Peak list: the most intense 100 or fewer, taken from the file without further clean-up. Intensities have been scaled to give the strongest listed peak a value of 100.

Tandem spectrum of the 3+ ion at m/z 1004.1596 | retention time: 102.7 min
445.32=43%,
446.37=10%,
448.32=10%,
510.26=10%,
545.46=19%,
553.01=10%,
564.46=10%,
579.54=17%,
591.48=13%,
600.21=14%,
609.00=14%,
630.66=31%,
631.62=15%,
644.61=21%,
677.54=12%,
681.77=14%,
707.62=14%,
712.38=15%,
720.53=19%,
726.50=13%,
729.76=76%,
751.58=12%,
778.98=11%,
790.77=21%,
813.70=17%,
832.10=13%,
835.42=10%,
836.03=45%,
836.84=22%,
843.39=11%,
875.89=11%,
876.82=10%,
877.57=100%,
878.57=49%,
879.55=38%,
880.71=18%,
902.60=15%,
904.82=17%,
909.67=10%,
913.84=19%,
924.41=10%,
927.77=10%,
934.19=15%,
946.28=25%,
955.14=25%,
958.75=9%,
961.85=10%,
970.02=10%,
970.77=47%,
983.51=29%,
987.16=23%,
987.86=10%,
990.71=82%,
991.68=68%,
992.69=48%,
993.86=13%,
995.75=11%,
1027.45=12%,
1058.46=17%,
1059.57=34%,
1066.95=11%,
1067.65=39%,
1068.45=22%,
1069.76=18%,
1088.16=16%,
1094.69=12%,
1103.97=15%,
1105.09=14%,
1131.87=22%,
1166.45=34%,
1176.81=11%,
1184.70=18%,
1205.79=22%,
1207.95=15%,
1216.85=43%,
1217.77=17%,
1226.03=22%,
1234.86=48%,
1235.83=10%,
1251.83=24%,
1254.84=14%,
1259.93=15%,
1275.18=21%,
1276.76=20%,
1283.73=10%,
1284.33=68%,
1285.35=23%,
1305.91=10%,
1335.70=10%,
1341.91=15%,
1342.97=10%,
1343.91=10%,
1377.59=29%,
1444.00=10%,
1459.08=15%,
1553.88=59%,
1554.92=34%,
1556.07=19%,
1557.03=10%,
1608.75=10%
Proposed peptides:
  IQHSITAQDHQPTPDSC(+47.98)IISM(+15.99)VVGQLK | 0.90
Modified residues: trioxidation on C17 and oxidation on M21
Molecular formula: C126H208N36O45S2
Error: +1.1 ppm
Explained intensity: 32%
Protein's organism: Homo sapiens
Neutral mass: 3009.457 Da
Residues whose order the peaks leave open: I1-I5, Q8-Q11, P12-T13, P14-D15, C17-I18, S20-M21, G24-K27
Fragment annotation: y(4) 445.32, y(8) 877.57, y(9) 990.71, y(11) 1254.84, y(12) 1341.91, y(14) 1553.88, y(21) 2+ 1166.45, y(22) 2+ 1216.85, b(7) 751.58, b(11) 2+ 630.66, b(13) 2+ 729.76, b(15) 2+ 835.42, b(19) 2+ 1067.65, b(21) 2+ 1184.70, b(23) 2+ 1283.73, b(4)-H2O 448.32, y(4) 13C 446.37, y(8) 13C 878.57, y(12) 13C 1342.97, y(14) 13C 1554.92

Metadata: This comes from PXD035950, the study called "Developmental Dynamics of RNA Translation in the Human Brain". In terms of species, the sample is from Homo sapiens. enzyme=trypsin. Instrument: LTQ Orbitrap Velos, CID. Fragment tolerance: 0.5 m/z.